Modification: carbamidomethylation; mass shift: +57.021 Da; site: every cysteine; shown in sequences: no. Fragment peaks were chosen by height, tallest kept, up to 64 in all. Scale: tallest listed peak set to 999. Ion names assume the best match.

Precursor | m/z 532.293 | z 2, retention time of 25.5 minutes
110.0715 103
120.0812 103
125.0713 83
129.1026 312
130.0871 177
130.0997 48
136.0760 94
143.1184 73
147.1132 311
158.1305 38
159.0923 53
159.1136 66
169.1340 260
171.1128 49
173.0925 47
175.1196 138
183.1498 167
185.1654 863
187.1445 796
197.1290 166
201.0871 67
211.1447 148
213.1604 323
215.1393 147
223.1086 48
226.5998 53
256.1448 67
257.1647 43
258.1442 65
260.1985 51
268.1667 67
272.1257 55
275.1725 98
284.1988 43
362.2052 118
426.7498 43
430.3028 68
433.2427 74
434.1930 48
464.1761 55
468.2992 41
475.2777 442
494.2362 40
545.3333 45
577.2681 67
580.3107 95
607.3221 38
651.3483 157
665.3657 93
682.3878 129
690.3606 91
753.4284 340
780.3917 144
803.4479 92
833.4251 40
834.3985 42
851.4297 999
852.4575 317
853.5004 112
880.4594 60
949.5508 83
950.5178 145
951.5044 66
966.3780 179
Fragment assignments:
mz,ion
147.1132,y1 +K
275.1725,y2 +Q
362.2052,y3 +S
433.2427,y4 +A
580.3107,y5 +F
651.3483,y6 +A
780.3917,y7 +E
851.4297,y8 +A
213.1604,b2 +IV
284.1988,b3 +A
129.1026,y1-H2O
130.0871,y1-NH3
258.1442,y2-NH3
833.4251,y8-H2O
834.3985,y8-NH3
185.1654,a2
272.1257,AEA internal
120.0812,immonium F
Best hit: IVAEAFASQK (high)
Elemental formula: C48H78N12O15 | Bond coverage: 8 of 9 | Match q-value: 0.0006 | Measured neutral mass: 1062.571 Da | Residues whose order the peaks leave open: I1-V2

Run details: Species sampled: Arabidopsis thaliana. Sample details: strain: Col-0; genotype: wild type; treatment: 15N metabolic labelling. The proteins underwent trypsin digestion. Spectra from Orbitrap Exploris 240, fragmentation method HCD.